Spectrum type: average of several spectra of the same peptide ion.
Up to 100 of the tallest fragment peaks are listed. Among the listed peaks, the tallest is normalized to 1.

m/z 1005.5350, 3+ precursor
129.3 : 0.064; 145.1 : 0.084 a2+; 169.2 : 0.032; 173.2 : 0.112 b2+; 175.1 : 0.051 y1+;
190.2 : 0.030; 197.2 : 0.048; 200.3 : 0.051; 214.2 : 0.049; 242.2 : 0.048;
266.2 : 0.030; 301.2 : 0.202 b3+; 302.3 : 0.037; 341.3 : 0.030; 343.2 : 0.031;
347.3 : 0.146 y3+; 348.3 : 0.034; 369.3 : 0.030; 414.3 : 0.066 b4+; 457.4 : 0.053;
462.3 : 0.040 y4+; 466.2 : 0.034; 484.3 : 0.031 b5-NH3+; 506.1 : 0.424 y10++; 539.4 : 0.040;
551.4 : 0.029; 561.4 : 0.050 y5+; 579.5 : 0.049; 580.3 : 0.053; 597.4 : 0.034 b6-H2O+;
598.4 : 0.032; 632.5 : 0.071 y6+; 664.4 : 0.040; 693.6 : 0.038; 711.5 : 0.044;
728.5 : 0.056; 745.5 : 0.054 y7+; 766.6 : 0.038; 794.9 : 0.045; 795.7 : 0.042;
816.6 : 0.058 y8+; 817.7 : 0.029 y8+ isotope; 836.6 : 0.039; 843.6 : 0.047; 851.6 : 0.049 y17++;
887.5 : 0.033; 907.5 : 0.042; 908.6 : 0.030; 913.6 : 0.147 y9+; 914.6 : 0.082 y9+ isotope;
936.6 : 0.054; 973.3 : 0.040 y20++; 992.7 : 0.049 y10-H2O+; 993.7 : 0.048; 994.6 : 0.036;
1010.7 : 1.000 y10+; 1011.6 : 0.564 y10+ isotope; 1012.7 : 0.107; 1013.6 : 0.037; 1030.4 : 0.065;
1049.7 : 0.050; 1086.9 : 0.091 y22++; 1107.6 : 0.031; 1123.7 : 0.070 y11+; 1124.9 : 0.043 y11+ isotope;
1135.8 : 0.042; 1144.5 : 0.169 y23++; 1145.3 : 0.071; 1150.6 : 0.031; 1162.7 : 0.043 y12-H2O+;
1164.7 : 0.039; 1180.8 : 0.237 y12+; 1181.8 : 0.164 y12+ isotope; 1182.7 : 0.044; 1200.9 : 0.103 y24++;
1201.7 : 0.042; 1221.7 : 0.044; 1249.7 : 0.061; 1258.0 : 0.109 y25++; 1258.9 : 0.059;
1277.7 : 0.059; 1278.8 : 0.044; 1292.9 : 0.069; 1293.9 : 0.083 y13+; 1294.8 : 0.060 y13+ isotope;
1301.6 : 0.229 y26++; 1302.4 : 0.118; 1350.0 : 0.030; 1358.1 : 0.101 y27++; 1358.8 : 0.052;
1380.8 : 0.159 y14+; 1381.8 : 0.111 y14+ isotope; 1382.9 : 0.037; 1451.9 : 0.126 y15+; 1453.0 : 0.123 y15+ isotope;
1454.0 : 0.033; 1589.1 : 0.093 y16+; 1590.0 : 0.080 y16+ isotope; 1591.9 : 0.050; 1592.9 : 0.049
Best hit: TAQLSNLDINGDALHASLGLPPALAVDTAR [confident]
Modifications: none | Theoretical neutral mass: 3013.5833 Da | Backbone bonds with an ion: 24 of 29

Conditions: In terms of species, the sample is from Zea mays. Fragment ions were generated by HCD. Fragment m/z values are accurate only to about 0.5.